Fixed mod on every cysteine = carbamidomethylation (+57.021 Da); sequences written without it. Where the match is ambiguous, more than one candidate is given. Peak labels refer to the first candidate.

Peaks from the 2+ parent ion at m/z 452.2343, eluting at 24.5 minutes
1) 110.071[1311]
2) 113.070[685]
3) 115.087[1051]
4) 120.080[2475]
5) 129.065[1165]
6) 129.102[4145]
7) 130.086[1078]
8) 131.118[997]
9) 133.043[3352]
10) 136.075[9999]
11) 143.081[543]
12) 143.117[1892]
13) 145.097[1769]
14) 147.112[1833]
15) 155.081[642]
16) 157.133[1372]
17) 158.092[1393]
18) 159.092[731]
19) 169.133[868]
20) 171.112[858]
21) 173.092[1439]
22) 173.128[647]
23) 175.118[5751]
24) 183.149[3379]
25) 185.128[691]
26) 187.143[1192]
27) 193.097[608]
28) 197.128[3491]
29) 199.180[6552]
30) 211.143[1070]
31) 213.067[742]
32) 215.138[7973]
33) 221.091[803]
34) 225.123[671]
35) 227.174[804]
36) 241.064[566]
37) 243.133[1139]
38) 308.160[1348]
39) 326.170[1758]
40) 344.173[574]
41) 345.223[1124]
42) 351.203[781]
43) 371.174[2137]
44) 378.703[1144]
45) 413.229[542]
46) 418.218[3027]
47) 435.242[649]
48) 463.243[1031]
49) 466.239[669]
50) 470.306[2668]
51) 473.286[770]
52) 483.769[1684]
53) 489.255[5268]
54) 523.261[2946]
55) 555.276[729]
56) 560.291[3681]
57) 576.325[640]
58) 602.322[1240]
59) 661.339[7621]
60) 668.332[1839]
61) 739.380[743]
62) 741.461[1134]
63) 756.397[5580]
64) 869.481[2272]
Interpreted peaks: 215.14 (a2); 661.34 (y6); 175.12 (y1); 489.26 (y4); 560.29 (y5); 418.22 (y3); 326.17 (b3-H2O); 158.09 (y1-NH3); 243.13 (b2); 159.09 (W immonium); 225.12 (b2-H2O); 344.17 (y2-NH3)
Proposed peptide: EITAAGWR, probability 90%
Calculated monoisotopic mass: 902.4610 Da; Measured neutral mass: 902.454 Da

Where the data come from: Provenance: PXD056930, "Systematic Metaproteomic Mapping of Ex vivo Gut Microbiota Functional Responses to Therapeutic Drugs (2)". Conditions of this sample: organism: human gut metagenome; material: feces (ex vivo cultured gut microbiota). The digest was prepared with trypsin. Instrument: Orbitrap Exploris 480, HCD.